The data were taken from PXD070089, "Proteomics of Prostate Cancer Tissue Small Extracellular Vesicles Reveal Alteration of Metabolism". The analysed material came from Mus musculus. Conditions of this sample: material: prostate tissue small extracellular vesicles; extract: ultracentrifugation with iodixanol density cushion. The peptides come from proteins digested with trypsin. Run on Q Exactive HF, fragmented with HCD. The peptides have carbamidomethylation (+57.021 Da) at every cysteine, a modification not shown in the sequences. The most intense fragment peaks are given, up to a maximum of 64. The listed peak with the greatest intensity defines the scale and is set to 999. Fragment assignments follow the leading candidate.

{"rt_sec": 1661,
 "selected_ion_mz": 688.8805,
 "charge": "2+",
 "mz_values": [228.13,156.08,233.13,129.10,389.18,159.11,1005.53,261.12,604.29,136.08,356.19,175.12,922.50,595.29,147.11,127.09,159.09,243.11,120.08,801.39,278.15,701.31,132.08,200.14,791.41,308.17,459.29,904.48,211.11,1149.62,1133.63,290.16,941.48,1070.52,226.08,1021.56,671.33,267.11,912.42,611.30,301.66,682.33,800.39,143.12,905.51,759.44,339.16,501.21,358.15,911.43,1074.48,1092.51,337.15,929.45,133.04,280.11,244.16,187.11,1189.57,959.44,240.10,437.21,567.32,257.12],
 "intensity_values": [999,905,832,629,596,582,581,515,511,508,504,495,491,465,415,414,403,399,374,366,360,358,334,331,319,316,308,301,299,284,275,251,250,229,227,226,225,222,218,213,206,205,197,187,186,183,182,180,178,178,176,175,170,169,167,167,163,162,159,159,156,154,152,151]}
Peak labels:
129.10 y1-18
136.08 imm(Y)
147.11 y1
200.14 a2
211.11 b2-17
228.13 b2
339.16 b3-17
356.19 b3
459.29 y5
759.44 y8
801.39 b7-18
904.48 y9-18
922.50 y9
1021.56 y10
1149.62 y11
Match: VQQVYNSVGALAK (confidence 99%)
Mods: none | Share of listed intensity explained: 29% | Bond coverage: 6 of 12 | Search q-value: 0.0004 | Observed mass: 1375.746 Da | Peptide ends: one end was not made by the enzyme